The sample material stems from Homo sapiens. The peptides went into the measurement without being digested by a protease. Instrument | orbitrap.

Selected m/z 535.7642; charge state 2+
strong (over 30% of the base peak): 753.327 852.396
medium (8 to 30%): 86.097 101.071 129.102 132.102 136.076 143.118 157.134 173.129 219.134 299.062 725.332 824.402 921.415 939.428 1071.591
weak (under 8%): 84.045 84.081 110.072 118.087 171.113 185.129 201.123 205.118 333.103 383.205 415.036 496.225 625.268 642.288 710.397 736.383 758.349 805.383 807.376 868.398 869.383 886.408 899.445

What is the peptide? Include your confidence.
1. HRSDEQVSI | 99%

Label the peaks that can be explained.
  84.045 imm E-H2O
  86.097 imm L/I
  101.071 imm Q
  110.072 imm H
  132.102 y1
  201.123 y2-H2O
  219.134 y2
  496.225 b4
  625.268 b5
  725.332 a6
  753.327 b6
  824.402 a7
  852.396 b7
  921.415 b8-H2O
  939.428 b8

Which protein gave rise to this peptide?
Polycomb group RING finger protein 3 (PCGF3, Q3KNV8), residues 149 to 157.

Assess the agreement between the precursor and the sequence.
The calculated m/z equals 535.7649; accordingly, the error equals -1.3 ppm.